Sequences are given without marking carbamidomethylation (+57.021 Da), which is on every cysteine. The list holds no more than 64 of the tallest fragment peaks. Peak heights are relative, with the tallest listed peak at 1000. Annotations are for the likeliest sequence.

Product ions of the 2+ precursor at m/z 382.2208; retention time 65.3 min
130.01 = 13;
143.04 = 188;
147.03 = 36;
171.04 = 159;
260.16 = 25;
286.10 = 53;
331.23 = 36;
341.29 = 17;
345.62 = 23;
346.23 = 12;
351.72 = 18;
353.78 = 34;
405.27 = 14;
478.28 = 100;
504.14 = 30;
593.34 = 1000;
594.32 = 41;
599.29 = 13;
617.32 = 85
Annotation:
- a2, 143.04
- y1, 147.03
- b2, 171.04
- y2, 260.16
- b3, 286.10
- y3, 331.23
- y6 2+, 353.78
- y4, 478.28
- b5, 504.14
- y5, 593.34
- y5 isotope, 594.32
- b6-H2O, 599.29
- b6, 617.32
Call: GLDFAIK
Chance of being right: 0.99
Mods: none; Calculated mass: 762.4276 Da; Mass error: -0.7 ppm; Matched intensity: 95%; Residues whose order the peaks leave open: none

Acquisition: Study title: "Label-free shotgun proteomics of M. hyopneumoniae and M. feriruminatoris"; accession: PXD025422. The study covers Mesomycoplasma hyopneumoniae 232 and Mycoplasma feriruminatoris. Digested with trypsin. MS/MS on LTQ Orbitrap Velos, fragmentation by CID. Fragment tolerance: 0.5 m/z.